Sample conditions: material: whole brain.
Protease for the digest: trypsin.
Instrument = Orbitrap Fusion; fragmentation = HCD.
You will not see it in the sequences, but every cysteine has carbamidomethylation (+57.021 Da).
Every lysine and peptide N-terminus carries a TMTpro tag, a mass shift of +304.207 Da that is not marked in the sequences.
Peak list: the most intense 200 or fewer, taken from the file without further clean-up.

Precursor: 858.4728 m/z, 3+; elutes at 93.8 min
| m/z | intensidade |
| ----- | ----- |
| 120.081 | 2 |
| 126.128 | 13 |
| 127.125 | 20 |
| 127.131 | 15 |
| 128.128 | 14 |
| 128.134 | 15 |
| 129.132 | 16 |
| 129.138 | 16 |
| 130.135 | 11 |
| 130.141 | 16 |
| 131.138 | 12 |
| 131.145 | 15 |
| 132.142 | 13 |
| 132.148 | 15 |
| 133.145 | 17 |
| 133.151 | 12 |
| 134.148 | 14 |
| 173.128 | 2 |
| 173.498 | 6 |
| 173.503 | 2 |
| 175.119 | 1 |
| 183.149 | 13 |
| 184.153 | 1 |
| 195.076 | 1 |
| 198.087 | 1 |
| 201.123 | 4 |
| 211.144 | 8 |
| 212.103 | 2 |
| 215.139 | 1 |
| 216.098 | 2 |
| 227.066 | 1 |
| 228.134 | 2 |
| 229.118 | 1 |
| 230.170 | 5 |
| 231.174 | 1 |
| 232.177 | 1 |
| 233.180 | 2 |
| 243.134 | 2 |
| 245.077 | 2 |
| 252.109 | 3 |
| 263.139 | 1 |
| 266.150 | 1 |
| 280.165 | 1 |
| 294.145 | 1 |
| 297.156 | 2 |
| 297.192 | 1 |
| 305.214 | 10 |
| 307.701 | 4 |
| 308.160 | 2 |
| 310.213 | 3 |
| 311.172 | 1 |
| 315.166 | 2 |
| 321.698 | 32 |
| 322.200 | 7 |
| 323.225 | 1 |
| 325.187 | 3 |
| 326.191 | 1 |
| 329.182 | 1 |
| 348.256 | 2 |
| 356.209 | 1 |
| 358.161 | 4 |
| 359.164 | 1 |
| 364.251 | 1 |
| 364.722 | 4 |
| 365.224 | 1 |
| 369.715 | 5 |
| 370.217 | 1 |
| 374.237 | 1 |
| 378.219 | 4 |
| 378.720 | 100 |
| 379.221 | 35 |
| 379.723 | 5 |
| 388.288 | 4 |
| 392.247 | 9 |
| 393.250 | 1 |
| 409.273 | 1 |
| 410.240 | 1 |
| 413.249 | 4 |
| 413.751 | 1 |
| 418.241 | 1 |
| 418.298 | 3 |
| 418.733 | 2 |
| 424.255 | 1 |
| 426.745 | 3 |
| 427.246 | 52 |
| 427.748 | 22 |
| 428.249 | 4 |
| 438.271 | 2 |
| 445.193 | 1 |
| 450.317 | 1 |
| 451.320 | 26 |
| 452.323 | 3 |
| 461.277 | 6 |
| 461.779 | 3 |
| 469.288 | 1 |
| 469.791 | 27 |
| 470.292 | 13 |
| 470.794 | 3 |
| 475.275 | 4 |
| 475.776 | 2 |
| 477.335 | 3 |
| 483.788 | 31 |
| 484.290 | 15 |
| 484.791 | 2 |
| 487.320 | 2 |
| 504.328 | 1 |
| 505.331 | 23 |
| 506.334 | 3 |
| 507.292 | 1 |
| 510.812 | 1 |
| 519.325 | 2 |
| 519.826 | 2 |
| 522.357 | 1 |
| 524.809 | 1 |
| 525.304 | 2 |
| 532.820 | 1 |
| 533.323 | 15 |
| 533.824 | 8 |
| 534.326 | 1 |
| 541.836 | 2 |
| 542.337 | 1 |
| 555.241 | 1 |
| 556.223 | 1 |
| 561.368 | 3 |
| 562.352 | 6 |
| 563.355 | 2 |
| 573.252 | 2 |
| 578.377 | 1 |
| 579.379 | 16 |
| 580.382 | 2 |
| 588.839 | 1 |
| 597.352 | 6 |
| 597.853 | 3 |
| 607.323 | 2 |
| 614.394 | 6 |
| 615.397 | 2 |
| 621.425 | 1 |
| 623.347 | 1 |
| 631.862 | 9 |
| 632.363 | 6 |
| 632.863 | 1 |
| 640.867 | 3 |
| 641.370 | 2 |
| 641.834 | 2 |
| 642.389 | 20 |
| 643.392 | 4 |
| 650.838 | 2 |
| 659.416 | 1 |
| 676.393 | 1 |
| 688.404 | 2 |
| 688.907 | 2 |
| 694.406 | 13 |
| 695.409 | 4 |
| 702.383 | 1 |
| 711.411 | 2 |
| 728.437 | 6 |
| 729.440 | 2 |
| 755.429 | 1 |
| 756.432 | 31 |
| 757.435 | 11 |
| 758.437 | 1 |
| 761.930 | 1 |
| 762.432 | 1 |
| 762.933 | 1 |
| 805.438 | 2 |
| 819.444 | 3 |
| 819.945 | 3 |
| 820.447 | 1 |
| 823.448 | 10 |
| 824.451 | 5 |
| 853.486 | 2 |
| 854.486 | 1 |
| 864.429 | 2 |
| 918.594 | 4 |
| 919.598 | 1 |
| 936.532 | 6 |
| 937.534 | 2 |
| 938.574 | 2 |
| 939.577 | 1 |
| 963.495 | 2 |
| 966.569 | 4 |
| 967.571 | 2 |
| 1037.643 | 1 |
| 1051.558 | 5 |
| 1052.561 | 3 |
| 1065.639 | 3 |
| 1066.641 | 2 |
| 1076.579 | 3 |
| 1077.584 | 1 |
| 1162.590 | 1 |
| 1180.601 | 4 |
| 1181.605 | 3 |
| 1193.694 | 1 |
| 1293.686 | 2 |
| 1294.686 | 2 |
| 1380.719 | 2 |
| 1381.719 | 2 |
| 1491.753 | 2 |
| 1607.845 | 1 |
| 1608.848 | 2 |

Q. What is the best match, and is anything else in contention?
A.
1. SLHNPIVQSLEDLEDQK (confidence 0.99)

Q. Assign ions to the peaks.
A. 126.13: tag reporter, 127.13: tag reporter, 127.13: tag reporter, 128.13: tag reporter, 128.13: tag reporter, 129.13: tag reporter, 129.14: tag reporter, 130.14: tag reporter, 130.14: tag reporter, 131.14: tag reporter, 131.15: tag reporter, 132.14: tag reporter, 132.15: tag reporter, 133.15: tag reporter, 133.15: tag reporter, 134.15: tag reporter, 173.13: int SL-CO, 183.15: int PI-CO, 184.15: int PI-CO 13C, 198.09: int QS-H2O, 201.12: int SL, 211.14: int PI, 212.10: int NP, 215.14: int LE-CO, 216.10: int QS, 227.07: int ED-H2O, 228.13: int VQ, 229.12: int DL, 243.13: int LE, 245.08: int ED, 252.11: int HN, 297.16: int VQS-H2O, 305.21: intact tag, 310.21: int PIV, 311.17: int QSL-H2O, 315.17: int VQS, 321.70: b3++, 322.20: b3++ 13C, 325.19: int NPI, 326.19: int NPI 13C, 329.18: int QSL, 358.16: int LED, 359.16: int LED 13C, 364.25: a1, 369.72: b4-H2O++, 370.22: b4-H2O++ 13C, 378.72: b4++, 379.22: b4++ 13C, 379.72: b4++ 13C2, 392.25: b1, 393.25: b1 13C, 418.24: b5-H2O++, 418.73: b5-NH3++, 424.26: int NPIV, 427.25: b5++, 427.75: b5++ 13C, 428.25: int IVQS, 438.27: int PIVQ, 445.19: int SLED, 451.32: y1, 452.32: y1 13C, 475.28: b6-NH3++, 475.78: b6-NH3++ 13C, 477.34: a2, 483.79: b6++, 484.29: b6++ 13C, 484.79: b6++ 13C2, 487.32: b2-H2O, 505.33: b2, 506.33: b2 13C, 524.81: b7-NH3++, 525.30: int PIVQS, 533.32: b7++, 533.82: b7++ 13C, 534.33: b7++ 13C2, 561.37: y2-H2O, 562.35: y2-NH3, 563.36: y2-NH3 13C, 579.38: y2, 580.38: y2 13C, 588.84: b8-NH3++, 597.35: b8++, 597.85: b8++ 13C, 614.39: a3, 615.40: a3 13C, 631.86: b9-H2O++, 632.36: b9-H2O++ 13C, 632.86: b9-H2O++ 13C2, 640.87: b9++, 641.37: b9++ 13C, 642.39: b3, 643.39: b3 13C, 676.39: y3-H2O, 688.40: b10-H2O++, 688.91: b10-H2O++ 13C, 694.41: y3, 695.41: y3 13C, 728.44: a4, 729.44: a4 13C, 756.43: b4, 757.44: b4 13C, 758.44: b4 13C2, 761.93: b11++, 762.43: b11++ 13C, 762.93: b11++ 13C2, 805.44: y4-H2O, 819.44: b12++, 819.95: b12++ 13C, 820.45: b12++ 13C2, 823.45: y4, 824.45: y4 13C, 853.49: b5, 854.49: b5 13C, 936.53: y5, 937.53: y5 13C, 938.57: a6, 939.58: a6 13C, 966.57: b6, 967.57: b6 13C, 1037.64: a7, 1051.56: y6, 1052.56: y6 13C, 1065.64: b7, 1066.64: b7 13C, 1162.59: y7-H2O, 1180.60: y7, 1181.61: y7 13C, 1193.69: b8, 1293.69: y8, 1294.69: y8 13C, 1380.72: y9, 1381.72: y9 13C, 1491.75: y10-NH3, 1607.85: y11, 1608.85: y11 13C